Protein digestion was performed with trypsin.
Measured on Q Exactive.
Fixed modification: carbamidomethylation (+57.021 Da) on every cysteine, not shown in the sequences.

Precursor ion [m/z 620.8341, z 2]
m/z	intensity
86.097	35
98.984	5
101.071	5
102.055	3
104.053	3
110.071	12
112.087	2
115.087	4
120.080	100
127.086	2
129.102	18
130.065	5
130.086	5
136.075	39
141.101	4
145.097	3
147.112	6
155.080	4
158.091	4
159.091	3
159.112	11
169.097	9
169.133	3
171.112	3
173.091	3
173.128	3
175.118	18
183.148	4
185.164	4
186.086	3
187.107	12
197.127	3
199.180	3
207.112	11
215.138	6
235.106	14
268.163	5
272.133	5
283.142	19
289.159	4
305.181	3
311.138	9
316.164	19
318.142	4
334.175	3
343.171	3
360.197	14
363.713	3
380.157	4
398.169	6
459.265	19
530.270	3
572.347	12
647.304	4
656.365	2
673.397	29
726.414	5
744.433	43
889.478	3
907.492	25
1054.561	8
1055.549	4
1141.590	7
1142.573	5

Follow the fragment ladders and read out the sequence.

Precursor (2+) at m/z 620.8341: neutral mass 1239.654 Da.

y series from the C-terminal end, starting value H2O + H+ (19.018):
y1 175.118: +156.100 = R
y2 289.159: +114.041 = N
y3 360.197: +71.038 = A
y4 459.265: +99.068 = V
y5 572.347: +113.082 = L/I
y6 673.397: +101.050 = T
y7 744.433: +71.036 = A
y8 907.492: +163.059 = Y
y9 1054.561: +147.069 = F
y10 1141.590: +87.029 = S
Beyond the last y ion, up to the whole peptide (MH+): 99.07 = V

Starting from a proton (1.007), the b series reads from the N-terminus:
b2 187.107: +186.100 = a gap consistent with S + V
b3 334.175: +147.068 = F

matched_peptide = VSFYATLVANR; calculated_mass = 1239.661 Da. Caveat: nothing in these steps tells L from I.

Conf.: very strong
Marked peaks: L/I immonium = 86.097, R-17 immonium = 112.087, F immonium = 120.080, Y immonium = 136.075, internal AT-28 = 145.097, internal AT-18 = 155.080, y_1-17 = 158.091, a_2 = 159.112, b_2-18 = 169.097, internal VA = 171.112, internal AT = 173.091, y_1 = 175.118, internal AN = 186.086, b_2 = 187.107, internal TL-18 = 197.127, internal SF-28 = 207.112, internal TL = 215.138, internal SF = 235.106, y_2-17 = 272.133, internal FY-28 = 283.142, y_2 = 289.159, internal FY = 311.138, b_3-18 = 316.164, b_3 = 334.175, y_3-17 = 343.171, y_3 = 360.197, y_7-18(2+) = 363.713, internal SFY-18 = 380.157, internal SFY = 398.169, y_4 = 459.265, y_5 = 572.347, y_6-17 = 656.365, y_6 = 673.397, y_7-18 = 726.414, y_7 = 744.433, y_8-18 = 889.478, y_8 = 907.492, y_9 = 1054.561, y_10 = 1141.590